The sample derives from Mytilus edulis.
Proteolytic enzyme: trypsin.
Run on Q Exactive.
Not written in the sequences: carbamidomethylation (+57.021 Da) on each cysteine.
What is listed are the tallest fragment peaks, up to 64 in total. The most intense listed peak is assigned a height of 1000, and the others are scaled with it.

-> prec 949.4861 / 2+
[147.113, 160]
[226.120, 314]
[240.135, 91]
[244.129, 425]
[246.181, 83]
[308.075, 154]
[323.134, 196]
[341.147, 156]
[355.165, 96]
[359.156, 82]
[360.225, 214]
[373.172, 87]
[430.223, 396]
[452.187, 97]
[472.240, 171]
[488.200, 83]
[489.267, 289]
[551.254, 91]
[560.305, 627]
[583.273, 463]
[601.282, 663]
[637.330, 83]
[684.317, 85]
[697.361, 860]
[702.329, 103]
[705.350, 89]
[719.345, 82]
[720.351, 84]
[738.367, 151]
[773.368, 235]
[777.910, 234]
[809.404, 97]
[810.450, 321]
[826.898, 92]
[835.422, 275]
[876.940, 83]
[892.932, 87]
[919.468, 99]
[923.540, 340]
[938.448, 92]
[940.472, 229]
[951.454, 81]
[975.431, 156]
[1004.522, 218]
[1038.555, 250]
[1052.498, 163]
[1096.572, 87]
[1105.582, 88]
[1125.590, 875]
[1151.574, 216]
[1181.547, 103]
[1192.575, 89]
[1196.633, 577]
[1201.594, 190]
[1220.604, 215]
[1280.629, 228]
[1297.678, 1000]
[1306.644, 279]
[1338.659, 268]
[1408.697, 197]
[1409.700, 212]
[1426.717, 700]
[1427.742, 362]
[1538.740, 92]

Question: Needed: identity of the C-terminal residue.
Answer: That is lysine (K).

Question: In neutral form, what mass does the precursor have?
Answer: The neutral mass is 1896.958 Da, from (m/z − 1.00728) × 2.

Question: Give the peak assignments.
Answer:
147.113  y1
244.129  int. DK
246.181  y2
359.156  int. DDK
360.225  y3
373.172  int. DKE
452.187  int. HAEN
472.240  b4
488.200  int. DDKE
489.267  y4
560.305  y5
583.273  b5-18
601.282  b5
684.317  b6-18
697.361  y6
702.329  b6
705.350  b13(2+)
773.368  b7
777.910  y14(2+)
810.450  y7
826.898  b15(2+)
835.422  y15(2+)
892.932  y16(2+)
923.540  y8
940.472  p-18(2+)
975.431  b9
1038.555  y9
1125.590  y10
1196.633  y11
1201.594  b11
1297.678  y12
1338.659  b12
1408.697  y13-18
1409.700  b13
1426.717  y13
1538.740  b14

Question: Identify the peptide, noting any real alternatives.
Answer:
1) IDDKETASDLLHAENVK, 90%

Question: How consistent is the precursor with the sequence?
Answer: Theoretical m/z = 949.4787, thus error = +7.8 ppm.

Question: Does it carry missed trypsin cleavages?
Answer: Uncut after K4; total 1.